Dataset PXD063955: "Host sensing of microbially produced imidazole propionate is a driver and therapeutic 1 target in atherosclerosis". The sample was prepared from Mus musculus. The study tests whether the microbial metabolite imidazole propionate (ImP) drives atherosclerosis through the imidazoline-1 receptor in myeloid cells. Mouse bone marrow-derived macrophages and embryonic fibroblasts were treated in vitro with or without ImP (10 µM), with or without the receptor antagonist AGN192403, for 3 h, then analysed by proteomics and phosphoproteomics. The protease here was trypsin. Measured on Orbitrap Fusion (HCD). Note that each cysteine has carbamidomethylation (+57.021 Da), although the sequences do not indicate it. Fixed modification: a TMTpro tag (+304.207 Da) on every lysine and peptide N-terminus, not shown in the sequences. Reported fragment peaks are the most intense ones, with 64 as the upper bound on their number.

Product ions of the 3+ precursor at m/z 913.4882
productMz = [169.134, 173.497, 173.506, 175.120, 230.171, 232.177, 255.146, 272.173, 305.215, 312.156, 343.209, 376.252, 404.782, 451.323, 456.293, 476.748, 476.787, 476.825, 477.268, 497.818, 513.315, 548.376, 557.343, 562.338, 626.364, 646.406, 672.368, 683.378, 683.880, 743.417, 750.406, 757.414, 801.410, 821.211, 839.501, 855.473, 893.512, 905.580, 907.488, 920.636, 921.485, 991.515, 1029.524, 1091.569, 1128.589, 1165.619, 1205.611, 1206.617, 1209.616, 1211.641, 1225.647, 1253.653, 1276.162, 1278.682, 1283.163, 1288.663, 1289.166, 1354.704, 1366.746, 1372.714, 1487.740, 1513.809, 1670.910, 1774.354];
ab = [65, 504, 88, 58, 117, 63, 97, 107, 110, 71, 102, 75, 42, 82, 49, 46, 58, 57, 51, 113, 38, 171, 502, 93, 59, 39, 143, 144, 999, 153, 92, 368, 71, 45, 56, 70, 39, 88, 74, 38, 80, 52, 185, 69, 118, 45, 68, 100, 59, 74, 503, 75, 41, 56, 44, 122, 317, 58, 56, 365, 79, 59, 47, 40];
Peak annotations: {"y1": 175.120, "y2": 272.173, "y3": 343.209, "y4": 456.293, "y5": 557.343, "y6": 672.368, "y7": 801.410, "y9": 1029.524, "y10": 1128.589, "y11": 1225.647, "y12": 1372.714, "y13": 1487.740, "b1": 376.252, "b2++": 404.782, "b4++": 497.818, "b5++": 562.338, "b6++": 626.364, "b7": 1366.746, "b7++": 683.880, "b8": 1513.809, "b8++": 757.414, "b10++": 855.473, "b14++": 1091.569, "y2-NH3": 255.146, "y12-H2O": 1354.704, "precursor-H2O+++": 907.488, "int(PVD)": 312.156, "cleaved tag": 305.215}
Matches: {"AKGEEQDFPVDLEDTIAPR": "very high"}
Modified residues: only the fixed ones
Error: +0.3 ppm
Explained intensity: 59%
Cleavages seen: 16 of 18
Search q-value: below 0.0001
Organism: Mus musculus
Residues the ladder does not order: G3-E4, D11-L12